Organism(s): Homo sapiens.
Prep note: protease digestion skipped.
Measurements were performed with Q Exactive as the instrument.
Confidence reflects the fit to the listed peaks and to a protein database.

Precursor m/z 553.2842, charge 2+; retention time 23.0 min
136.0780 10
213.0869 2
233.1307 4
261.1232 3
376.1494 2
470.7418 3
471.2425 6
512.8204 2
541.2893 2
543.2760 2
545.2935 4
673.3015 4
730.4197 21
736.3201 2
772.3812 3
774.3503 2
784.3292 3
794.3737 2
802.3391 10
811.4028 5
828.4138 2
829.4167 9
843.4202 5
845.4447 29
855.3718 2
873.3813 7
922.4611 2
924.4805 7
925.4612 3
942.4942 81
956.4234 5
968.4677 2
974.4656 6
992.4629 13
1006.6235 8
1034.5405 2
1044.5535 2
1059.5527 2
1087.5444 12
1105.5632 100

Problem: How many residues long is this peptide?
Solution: Peptide length = 9 residues.

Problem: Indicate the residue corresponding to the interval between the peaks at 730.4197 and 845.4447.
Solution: Observed difference: 115.0250. Matching residue: aspartate (D). Residue mass: 115.0269.

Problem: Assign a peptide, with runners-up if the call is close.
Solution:
#1 YPDGKREQI (99%)

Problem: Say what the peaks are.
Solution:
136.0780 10 immonium Y
213.0869 2 internal-PD
233.1307 4 a2
261.1232 3 b2
376.1494 2 b3
470.7418 3 none
471.2425 6 none
512.8204 2 none
541.2893 2 none
543.2760 2 none
545.2935 4 none
673.3015 4 none
730.4197 21 y6
736.3201 2 none
772.3812 3 none
774.3503 2 none
784.3292 3 none
794.3737 2 none
802.3391 10 none
811.4028 5 none
828.4138 2 none
829.4167 9 none
843.4202 5 none
845.4447 29 y7
855.3718 2 none
873.3813 7 none
922.4611 2 none
924.4805 7 y8-H2O
925.4612 3 y8-NH3
942.4942 81 y8
956.4234 5 none
968.4677 2 none
974.4656 6 b8
992.4629 13 none
1006.6235 8 none
1034.5405 2 none
1044.5535 2 none
1059.5527 2 none
1087.5444 12 none
1105.5632 100 precursor